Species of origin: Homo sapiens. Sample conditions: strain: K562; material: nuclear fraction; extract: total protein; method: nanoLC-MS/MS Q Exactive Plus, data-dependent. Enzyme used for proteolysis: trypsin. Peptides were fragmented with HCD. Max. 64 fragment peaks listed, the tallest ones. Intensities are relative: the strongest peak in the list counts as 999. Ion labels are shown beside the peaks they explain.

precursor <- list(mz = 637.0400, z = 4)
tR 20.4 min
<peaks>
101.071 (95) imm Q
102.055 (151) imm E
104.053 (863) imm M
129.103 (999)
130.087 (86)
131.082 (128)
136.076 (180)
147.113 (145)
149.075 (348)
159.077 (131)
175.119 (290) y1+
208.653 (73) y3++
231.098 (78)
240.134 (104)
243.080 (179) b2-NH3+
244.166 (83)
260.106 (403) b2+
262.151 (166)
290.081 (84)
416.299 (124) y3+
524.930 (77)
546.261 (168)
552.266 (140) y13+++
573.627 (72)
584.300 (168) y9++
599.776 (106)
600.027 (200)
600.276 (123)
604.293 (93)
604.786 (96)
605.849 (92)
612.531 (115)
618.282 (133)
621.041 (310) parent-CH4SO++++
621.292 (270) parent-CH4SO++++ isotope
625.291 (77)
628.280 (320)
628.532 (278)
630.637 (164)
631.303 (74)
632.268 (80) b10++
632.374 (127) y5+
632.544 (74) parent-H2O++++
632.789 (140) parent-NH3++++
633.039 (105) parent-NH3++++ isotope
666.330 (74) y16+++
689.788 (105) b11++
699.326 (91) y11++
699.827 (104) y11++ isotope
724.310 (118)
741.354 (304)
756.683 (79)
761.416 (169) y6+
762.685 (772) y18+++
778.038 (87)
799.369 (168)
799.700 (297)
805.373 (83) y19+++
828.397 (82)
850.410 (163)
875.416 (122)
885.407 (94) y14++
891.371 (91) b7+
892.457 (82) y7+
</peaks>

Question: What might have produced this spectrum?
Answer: MQC(cam)EVKDEKDDM(ox)KMETDIKR
Estimated confidence: 95%
Also possible: none

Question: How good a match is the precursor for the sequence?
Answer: Theoretical m/z = 637.0405, thus error = -0.8 ppm.

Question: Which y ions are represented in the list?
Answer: y1, y3, y5, y6, y7, y9, y11, y13, y14, y16, y18 and y19.

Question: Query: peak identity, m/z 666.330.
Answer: You are looking at y16+++ at m/z 666.330, which corresponds to the last 16 residues (VKDEKDDMKMETDIKR), charge 3+.